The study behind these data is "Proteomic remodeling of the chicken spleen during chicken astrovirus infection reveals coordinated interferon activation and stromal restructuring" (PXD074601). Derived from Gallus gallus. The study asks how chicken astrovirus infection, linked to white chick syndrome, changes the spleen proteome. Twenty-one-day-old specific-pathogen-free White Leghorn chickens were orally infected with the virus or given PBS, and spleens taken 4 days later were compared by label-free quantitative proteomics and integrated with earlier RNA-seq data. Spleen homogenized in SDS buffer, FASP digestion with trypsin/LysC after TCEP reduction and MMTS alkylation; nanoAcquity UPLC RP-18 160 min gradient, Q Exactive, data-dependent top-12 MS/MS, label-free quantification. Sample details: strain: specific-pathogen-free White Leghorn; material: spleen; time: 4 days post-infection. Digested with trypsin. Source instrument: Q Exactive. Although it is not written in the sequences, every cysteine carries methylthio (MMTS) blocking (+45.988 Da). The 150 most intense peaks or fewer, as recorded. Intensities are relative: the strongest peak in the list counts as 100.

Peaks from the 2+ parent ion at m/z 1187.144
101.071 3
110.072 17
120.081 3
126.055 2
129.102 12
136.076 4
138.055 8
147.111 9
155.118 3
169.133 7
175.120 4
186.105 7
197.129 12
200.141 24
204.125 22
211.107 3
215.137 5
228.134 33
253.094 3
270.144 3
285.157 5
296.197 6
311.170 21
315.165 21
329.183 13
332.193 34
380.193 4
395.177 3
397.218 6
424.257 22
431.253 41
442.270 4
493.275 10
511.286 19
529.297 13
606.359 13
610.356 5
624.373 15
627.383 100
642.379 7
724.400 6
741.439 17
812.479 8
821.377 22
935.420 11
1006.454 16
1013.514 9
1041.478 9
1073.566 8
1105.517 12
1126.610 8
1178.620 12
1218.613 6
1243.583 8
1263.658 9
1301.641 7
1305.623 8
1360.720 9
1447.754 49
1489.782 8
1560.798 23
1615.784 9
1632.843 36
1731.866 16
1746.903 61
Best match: NITLSLVANPSHLEAADPVVQGK
Posterior probability: 99%
Other contenders: none
Formula: C104H173N29O34; Calculated mass: 2372.2700 Da; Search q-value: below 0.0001; Source protein: 2-oxoglutarate dehydrogenase complex component E1 (OGDH, A0A8V0Z707); Residues: 379-401; Species: Gallus gallus; Precursor neutral mass: 2372.273 Da
Fragment annotation: y6 627.38, b17 1746.90, y14 1447.75, y4 431.25, y16 1632.84, y3 332.19, b2 228.13, a2 200.14, b4-H2O 424.26, b3-H2O 311.17, y3-NH3 315.17, b5-H2O 511.29, b7 741.44, immonium H 110.07, y17 1731.87, b6-H2O 624.37, b5 529.30, b3 329.18, parent-NH3++ 1178.62, y1-H2O 129.10, int(PV) 197.13, y1 147.11, y10 1013.51, y12 1263.66, y16-NH3 1615.78, b14 1489.78, y11 1126.61, b8 812.48, y21++ 1073.57, b6 642.38, int(PV-CO) 169.13, int(PVV) 296.20, y7-H2O 724.40, y6-NH3 610.36, int(IT) 215.14, int(VAN) 285.16, b4 442.27, int(HLE) 380.19, b2-NH3 211.11, immonium Q 101.07